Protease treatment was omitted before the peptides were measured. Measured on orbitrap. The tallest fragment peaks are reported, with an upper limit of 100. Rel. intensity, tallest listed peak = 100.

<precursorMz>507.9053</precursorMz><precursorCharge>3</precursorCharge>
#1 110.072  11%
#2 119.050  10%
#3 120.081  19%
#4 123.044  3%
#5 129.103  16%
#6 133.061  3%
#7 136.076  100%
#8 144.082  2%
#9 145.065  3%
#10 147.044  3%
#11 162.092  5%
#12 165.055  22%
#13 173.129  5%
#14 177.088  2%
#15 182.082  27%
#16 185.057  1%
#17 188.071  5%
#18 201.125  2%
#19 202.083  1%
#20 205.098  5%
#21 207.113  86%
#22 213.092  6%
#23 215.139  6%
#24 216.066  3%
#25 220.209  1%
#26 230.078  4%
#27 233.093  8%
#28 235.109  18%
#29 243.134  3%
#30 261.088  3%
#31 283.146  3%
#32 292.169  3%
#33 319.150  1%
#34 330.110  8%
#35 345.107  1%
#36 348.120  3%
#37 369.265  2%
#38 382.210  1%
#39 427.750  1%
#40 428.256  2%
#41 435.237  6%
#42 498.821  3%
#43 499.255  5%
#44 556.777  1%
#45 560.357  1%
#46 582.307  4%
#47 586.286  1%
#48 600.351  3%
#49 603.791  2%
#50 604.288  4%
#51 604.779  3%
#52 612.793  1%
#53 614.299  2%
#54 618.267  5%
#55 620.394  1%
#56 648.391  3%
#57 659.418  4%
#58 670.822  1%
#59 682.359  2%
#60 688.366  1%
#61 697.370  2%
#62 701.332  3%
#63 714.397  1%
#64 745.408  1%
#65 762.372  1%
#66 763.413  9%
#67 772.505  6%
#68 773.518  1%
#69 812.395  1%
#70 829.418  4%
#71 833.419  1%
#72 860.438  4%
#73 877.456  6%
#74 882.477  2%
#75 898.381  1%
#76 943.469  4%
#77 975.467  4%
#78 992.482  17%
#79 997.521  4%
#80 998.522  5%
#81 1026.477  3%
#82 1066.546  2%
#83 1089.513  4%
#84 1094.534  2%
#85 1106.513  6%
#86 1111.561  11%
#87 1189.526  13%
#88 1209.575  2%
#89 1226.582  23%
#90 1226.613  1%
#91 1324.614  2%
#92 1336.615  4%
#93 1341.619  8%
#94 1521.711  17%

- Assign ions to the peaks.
  182.082 y1 | 235.109 b2 | 682.359 b5 | 882.477 b7 | 997.521 b8 | 499.255 b8^2 | 1111.561 b9 | 1226.582 b10 | 670.822 b11^2 | 1106.513 y9-18 | 1094.534 b9-17 | 1209.575 b10-17 | 604.779 b10-18^2 | 207.113 a2 | 1521.711 precursor | 173.129 internal SL-28 | 201.125 internal SL | 202.083 internal DN-28 | 230.078 internal DN | 292.169 internal YK | 345.107 internal DND | 120.081 F immonium | 136.076 Y immonium | 998.522 b8 13C

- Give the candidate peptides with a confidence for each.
  SFYKRSLDNDNY
Confidence: confident
Other contenders: nothing close